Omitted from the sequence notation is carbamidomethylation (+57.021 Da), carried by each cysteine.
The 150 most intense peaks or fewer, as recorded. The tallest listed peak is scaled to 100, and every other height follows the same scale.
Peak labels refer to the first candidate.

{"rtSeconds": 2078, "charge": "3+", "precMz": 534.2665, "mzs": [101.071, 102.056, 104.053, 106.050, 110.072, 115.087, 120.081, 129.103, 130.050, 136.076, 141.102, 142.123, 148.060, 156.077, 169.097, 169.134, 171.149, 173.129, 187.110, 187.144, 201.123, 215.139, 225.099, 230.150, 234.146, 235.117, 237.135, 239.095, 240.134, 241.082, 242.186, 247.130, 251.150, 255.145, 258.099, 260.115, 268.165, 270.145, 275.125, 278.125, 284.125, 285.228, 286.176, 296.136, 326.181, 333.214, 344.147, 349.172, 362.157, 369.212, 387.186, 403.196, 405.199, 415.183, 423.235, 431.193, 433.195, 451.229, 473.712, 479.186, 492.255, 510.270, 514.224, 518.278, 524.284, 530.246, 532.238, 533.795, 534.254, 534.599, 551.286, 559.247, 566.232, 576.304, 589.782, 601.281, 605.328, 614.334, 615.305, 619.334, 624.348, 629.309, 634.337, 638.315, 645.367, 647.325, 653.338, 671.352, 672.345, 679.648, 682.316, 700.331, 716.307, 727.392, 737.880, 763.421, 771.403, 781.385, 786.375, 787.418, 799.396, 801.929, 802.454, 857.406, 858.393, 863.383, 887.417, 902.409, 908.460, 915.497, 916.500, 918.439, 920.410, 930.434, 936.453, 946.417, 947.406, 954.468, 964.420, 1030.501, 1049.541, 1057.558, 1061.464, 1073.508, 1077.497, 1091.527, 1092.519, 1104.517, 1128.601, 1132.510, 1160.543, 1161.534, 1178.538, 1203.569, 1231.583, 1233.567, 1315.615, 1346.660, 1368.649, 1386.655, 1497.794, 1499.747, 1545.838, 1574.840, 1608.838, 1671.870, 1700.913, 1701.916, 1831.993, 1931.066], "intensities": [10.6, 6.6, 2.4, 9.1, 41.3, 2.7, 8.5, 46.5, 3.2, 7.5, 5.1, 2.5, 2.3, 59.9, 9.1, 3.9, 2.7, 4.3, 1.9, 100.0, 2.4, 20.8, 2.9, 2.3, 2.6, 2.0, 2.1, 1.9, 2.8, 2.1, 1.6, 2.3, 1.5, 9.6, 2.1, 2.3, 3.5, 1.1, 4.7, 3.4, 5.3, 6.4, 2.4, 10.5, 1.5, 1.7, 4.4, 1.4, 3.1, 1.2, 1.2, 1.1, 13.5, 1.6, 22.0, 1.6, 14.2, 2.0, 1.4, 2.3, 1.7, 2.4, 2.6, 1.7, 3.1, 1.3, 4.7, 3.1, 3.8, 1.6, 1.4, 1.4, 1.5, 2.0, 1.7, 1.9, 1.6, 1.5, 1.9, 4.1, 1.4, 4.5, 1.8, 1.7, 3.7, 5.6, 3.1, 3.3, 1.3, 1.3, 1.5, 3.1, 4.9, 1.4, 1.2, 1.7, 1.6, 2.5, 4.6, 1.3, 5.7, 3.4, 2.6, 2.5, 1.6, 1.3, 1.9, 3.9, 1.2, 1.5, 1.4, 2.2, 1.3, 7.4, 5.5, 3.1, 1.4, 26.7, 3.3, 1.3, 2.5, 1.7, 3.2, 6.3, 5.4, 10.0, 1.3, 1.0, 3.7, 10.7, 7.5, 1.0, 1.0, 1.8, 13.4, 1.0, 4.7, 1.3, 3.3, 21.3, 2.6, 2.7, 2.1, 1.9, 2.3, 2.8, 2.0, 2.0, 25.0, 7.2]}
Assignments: 156.077 y(1), 255.145 y(2), 326.181 y(3), 423.235 y(4), 524.284 y(5), 671.352 y(6), 786.375 y(7), 954.468 y(9), 1091.527 y(10), 1315.615 y(12), 1386.655 y(13), 1499.747 y(14), 215.139 b(2), 286.176 b(3), 510.270 b(5), 647.325 b(6), 589.782 b(11)²⁺, 638.315 b(12)²⁺, 1346.660 b(13), 237.135 y(2)-H2O, 653.338 y(6)-H2O, 936.453 y(9)-H2O, 1073.508 y(10)-H2O, 1368.649 y(13)-H2O, 268.165 b(3)-H2O, 492.255 b(5)-H2O, 1160.543 b(11)-H2O, 187.144 a(2), 619.334 a(6), 141.102 internal-PA-CO, 169.097 internal-PA, 225.099 internal-SH, 235.117 internal-HP, 247.130 internal-HH-CO, 270.145 internal-TPA, 275.125 internal-HH, 278.125 internal-ASH-H2O, 284.125 internal-PAD, 296.136 internal-ASH, 344.147 internal-SHH-H2O, 362.157 internal-SHH, 369.212 internal-TPAV, 431.193 internal-PADF, 433.195 internal-ASHH, 532.238 internal-PADFT, 110.072 Imm-H, 120.081 Imm-F
Plausible peptides: {"TLASHHPADFTPAVH": "very high"}
Formula: C72H105N21O21
Calculated monoisotopic mass: 1599.7794 Da
Precursor mass error: -1.1 ppm
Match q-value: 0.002
Precursor neutral mass: 1599.778 Da

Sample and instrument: Organism(s): Mus musculus. Digestion: none; peptides measured without protease treatment. Tandem mass spectra were obtained on Q Exactive.